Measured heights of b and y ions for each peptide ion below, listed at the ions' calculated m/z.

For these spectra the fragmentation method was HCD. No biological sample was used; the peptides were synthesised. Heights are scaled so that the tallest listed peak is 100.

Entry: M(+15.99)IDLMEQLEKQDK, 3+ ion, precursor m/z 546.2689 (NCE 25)
<peaks>
147.113:3 <y_1>
261.127:9 <b_2>
376.154:3 <b_3>
444.743:4 <y_7^2>
489.238:3 <b_4>
509.264:13 <y_8^2>
518.293:9 <y_4>
574.784:16 <y_9^2>
631.326:15 <y_10^2>
647.336:4 <y_5>
688.840:100 <y_11^2>
745.382:15 <y_12^2>
760.420:3 <y_6>
</peaks>

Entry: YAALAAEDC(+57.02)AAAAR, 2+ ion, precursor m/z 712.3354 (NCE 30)
<peaks>
175.119:5 <y_1>
235.108:53 <b_2>
246.156:5 <y_2>
306.145:82 <b_3>
317.193:7 <y_3>
388.230:7 <y_4>
419.229:10 <b_4>
459.267:5 <y_5>
467.706:2 <y_9^2>
490.266:8 <b_5>
503.225:2 <y_10^2>
559.767:2 <y_11^2>
561.303:3 <b_6>
619.298:22 <y_6>
690.346:1 <b_7>
734.325:28 <y_7>
863.368:44 <y_8>
934.405:92 <y_9>
1005.442:100 <y_10>
1118.526:22 <y_11>
1189.563:15 <y_12>
1260.600:2 <y_13>
</peaks>

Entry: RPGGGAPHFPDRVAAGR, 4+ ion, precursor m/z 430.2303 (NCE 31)
<peaks>
175.119:10 <y_1>
213.116:1 <b_5^2>
232.140:1 <y_2>
248.635:4 <b_6^2>
281.159:1 <y_8^3>
297.161:10 <b_7^2>
303.178:4 <y_3>
315.196:25 <y_6^2>
365.691:25 <b_8^2>
368.204:1 <b_4>
372.709:3 <y_7^2>
374.215:8 <y_4>
375.869:9 <y_10^3>
408.220:12 <y_11^3>
415.879:2 <b_12^3>
421.236:100 <y_8^2>
425.226:21 <b_5>
439.225:5 <b_9^2>
473.283:7 <y_5>
494.770:88 <y_9^2>
496.263:70 <b_6>
515.267:2 <b_16^3>
521.271:6 <y_16^3>
545.265:3 <b_11^2>
563.299:37 <y_10^2>
593.315:14 <b_7>
611.826:13 <y_11^2>
647.344:1 <y_12^2>
704.366:2 <y_14^2>
730.374:6 <b_8>
732.876:6 <y_15^2>
781.403:3 <y_16^2>
</peaks>

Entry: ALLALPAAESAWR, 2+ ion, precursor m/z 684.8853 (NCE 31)
<peaks>
175.119:2 <y_1>
185.128:14 <b_2>
298.213:30 <b_3>
369.250:40 <b_4>
444.222:12 <y_8^2>
482.334:5 <b_5>
500.764:3 <y_9^2>
519.267:3 <y_4>
648.310:2 <y_5>
719.347:3 <y_6>
790.384:3 <y_7>
887.437:100 <y_8>
1000.521:9 <y_9>
1071.558:9 <y_10>
1184.642:2 <y_11>
</peaks>

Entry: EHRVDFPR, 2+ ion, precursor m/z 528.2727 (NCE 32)
<peaks>
175.119:19 <y_1>
267.109:5 <b_2>
272.172:7 <y_2>
392.690:2 <b_6^2>
395.222:6 <y_6^2>
419.240:62 <y_3>
423.210:2 <b_3>
441.217:2 <b_7^2>
463.751:100 <y_7^2>
534.267:4 <y_4>
633.336:10 <y_5>
637.305:47 <b_5>
784.374:7 <b_6>
881.426:3 <b_7>
</peaks>

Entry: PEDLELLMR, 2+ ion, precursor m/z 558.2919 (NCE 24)
<peaks>
175.119:6 <y_1>
227.103:48 <b_2>
306.159:10 <y_2>
342.130:27 <b_3>
419.243:13 <y_3>
455.214:14 <b_4>
532.328:24 <y_4>
584.256:14 <b_5>
661.370:31 <y_5>
697.340:6 <b_6>
774.454:22 <y_6>
810.424:4 <b_7>
889.481:100 <y_7>
941.465:2 <b_8>
1018.524:44 <y_8>
</peaks>